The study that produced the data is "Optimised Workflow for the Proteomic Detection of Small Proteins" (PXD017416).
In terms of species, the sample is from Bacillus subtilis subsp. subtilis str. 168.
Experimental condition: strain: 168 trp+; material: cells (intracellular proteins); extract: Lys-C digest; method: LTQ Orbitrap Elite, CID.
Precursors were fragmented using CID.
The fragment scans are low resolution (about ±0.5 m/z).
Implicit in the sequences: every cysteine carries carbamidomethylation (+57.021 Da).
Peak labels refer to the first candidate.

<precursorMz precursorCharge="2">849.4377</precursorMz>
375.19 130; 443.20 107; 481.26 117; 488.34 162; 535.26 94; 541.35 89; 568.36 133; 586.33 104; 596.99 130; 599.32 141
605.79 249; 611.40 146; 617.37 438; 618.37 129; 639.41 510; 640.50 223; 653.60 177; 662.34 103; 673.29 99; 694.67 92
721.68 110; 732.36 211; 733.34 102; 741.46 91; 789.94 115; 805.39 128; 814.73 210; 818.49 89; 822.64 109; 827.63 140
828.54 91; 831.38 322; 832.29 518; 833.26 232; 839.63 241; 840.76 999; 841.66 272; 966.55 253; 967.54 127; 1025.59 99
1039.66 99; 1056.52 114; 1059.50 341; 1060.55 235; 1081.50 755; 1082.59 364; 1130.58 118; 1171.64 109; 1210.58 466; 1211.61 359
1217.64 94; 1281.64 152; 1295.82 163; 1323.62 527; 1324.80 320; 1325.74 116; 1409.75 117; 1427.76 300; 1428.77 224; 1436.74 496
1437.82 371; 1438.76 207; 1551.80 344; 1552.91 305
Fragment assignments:
375.19,y3 +IDK
488.34,y4 +L
617.37,y5 +E
732.36,y6 +D
1059.50,y9 +PTE
1130.58,y10 +A
1217.64,y11 +S
1427.76,y13 +PL
481.26,b4
568.36,b5 +S
639.41,b6 +A
966.55,b9 +PTE
1081.50,b10 +D
541.35,b10(2+)
1210.58,b11 +E
605.79,b11(2+)
1323.62,b12 +L
662.34,b12(2+)
1436.74,b13 +I
1551.80,b14 +D
599.32,y5-18
1409.75,y13-18
611.40,a6
840.76,parent-18(2+)
618.37,y5+i
640.50,b6+i
733.34,y6+i
967.54,b9+i
1060.55,y9+i
1082.59,b10+i
1211.61,b11+i
1324.80,b12+i
1428.77,y13+i
1437.82,b13+i
1552.91,b14+i
Best hit: NRPLSAPTEDELIDK (99%)
Mods: none
Chemical formula: C72H120N20O27
Mass error: -1.4 ppm
Matched intensity: 69%
Source protein: UPF0741 protein YwzC (ywzC, O32280)
Residues: 53-67
Taxon: Bacillus subtilis
Observed mass: 1696.861 Da
Stretches of unproven order: N1-R2, P3-L4, P7-E9